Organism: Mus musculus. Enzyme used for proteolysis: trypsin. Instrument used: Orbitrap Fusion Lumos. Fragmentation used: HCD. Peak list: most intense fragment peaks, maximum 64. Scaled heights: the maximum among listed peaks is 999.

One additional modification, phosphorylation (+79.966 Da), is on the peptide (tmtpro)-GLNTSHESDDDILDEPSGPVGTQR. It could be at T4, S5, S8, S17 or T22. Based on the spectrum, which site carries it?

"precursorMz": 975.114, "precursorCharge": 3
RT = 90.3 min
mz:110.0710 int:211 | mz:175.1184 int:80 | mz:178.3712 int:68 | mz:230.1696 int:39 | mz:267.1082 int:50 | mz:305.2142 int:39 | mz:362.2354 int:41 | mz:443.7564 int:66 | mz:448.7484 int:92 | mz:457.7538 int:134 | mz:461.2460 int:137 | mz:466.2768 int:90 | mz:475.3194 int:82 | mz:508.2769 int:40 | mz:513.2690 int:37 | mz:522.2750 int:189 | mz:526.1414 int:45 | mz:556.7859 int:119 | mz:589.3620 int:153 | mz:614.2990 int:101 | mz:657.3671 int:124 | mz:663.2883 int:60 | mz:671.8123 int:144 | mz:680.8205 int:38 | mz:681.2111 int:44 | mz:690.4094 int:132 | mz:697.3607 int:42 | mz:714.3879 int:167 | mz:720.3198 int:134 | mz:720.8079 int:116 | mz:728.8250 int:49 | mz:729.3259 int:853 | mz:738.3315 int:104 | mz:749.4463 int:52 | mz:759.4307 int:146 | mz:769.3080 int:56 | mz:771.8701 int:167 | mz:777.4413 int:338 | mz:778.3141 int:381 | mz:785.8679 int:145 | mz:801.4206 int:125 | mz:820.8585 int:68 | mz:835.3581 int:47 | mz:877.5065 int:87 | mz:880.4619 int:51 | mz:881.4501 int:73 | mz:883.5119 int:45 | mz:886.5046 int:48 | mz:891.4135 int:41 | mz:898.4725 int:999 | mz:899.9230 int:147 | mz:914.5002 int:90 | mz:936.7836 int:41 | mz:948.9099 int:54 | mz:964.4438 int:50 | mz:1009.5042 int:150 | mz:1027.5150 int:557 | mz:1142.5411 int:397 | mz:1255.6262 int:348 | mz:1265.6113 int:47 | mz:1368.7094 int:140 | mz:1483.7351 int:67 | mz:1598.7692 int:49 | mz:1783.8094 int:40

S8 bears the modification, and the peptide is (tmtpro)-GLNTSHES(ph)DDDILDEPSGPVGTQR. A modification at S8 accounts for b6++ at 457.7538, b7++ at 522.2750 and b5 at 777.4413, whereas one at S5 does not. b6++ at 457.7538, b7++ at 522.2750 and b5 at 777.4413 can be matched with the modification on S8, but not with it on T4. When tested against y9 at 898.4725, y10 at 1027.5150 and y11 at 1142.5411, the placement at S8 holds and the placement at S17 does not.

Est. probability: 99%
Annotation:
110.0710  imm H
175.1184  y1
267.1082  internal HE
305.2142  whole tag
362.2354  b1
448.7484  b6-H2O++
457.7538  b6++
461.2460  y4
475.3194  b2
513.2690  b7-H2O++
522.2750  b7++
556.7859  b8-H3PO4++
589.3620  b3
614.2990  b9-H3PO4++
657.3671  y6
663.2883  b9++
671.8123  b10-H3PO4++
690.4094  b4
697.3607  y7-NH3
714.3879  y7
720.8079  b10++
729.3259  b11-H3PO4++
749.4463  a5
759.4307  b5-H2O
769.3080  b11-H2O++
777.4413  b5
778.3141  b11++
785.8679  b12-H3PO4++
801.4206  y8
880.4619  y9-H2O
881.4501  y9-NH3
886.5046  a6
898.4725  y9
899.9230  b14-H3PO4++
914.5002  b6
948.9099  b14++
964.4438  b15-H3PO4++
1009.5042  y10-H2O
1027.5150  y10
1142.5411  y11
1255.6262  y12
1368.7094  y13
1483.7351  y14
1598.7692  y15